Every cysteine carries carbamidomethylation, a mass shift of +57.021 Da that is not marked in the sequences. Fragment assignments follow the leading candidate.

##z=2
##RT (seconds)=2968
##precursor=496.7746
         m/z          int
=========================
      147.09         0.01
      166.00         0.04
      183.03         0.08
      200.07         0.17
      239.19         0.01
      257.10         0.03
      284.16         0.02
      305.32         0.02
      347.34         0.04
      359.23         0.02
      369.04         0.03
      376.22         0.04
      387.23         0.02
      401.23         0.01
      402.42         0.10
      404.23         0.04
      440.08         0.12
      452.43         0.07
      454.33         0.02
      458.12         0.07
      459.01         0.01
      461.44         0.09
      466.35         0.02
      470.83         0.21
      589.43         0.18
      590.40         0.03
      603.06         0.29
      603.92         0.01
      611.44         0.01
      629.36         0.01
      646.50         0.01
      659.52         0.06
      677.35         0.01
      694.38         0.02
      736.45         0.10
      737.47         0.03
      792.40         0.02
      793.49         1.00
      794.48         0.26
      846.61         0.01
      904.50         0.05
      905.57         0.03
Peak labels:
347.34 y3
589.43 y5
736.45 y6
793.49 y7
461.44 y8^2+
200.07 b2
257.10 b3
404.23 b4
904.50 y8-NH3
452.43 y8-H2O^2+
183.03 b2-NH3
239.19 b3-H2O
387.23 b4-NH3
629.36 b6-NH3
376.22 a4
590.40 y5 isotope
737.47 y6 isotope
794.48 y7 isotope
905.57 y8-NH3 isotope
Proposed peptides: {"AQGFIETVK": "high, 99%"}
Calculated mass: 991.5338 Da; Precursor error: +0.8 ppm; Backbone bonds with an ion: 5 of 8; Organism: Mesomycoplasma hyopneumoniae; Observed mass: 991.535 Da

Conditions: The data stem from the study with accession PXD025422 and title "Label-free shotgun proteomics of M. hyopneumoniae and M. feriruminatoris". The study's record names Mesomycoplasma hyopneumoniae 232 and Mycoplasma feriruminatoris. Proteins were subjected to digestion with trypsin. MS instrument: LTQ Orbitrap Velos | fragmentation: CID. Fragment m/z values are accurate only to about 0.5.